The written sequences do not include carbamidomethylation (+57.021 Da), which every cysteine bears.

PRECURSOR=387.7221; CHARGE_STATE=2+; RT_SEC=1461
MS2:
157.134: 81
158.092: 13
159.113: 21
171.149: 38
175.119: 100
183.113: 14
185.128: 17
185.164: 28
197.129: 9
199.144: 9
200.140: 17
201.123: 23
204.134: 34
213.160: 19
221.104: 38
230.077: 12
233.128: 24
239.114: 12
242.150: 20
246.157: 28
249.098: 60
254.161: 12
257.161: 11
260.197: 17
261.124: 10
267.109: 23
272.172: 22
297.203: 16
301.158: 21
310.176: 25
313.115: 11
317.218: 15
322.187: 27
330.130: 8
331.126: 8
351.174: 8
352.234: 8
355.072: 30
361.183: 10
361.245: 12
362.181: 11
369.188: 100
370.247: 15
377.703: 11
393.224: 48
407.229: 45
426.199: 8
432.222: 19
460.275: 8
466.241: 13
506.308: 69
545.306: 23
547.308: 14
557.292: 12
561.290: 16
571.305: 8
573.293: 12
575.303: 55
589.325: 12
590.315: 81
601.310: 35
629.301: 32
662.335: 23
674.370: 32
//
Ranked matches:
  AINDTLK - likely
  AKEEGIK - long shot
Peak assignments for the leading candidate:
- 157.134: a2
- 185.128: b2
- 260.197: y2
- 361.245: y3
- 573.293: y5-NH3
- 590.315: y5

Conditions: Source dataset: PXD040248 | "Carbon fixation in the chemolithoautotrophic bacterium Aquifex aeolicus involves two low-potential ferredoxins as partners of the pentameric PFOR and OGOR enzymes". Biological source: Aquifex aeolicus. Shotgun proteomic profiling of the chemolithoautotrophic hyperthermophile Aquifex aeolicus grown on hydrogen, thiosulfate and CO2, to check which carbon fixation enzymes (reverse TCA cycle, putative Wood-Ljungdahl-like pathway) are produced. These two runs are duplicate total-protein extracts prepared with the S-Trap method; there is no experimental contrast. Conditions of this sample: strain: VF5; material: cells; medium: SME mineral medium with thiosulfate under H2/CO2; time: late exponential phase; extract: total protein extract (5% SDS), S-Trap digestion. Proteolysis: trypsin. Acquired on Q Exactive with HCD.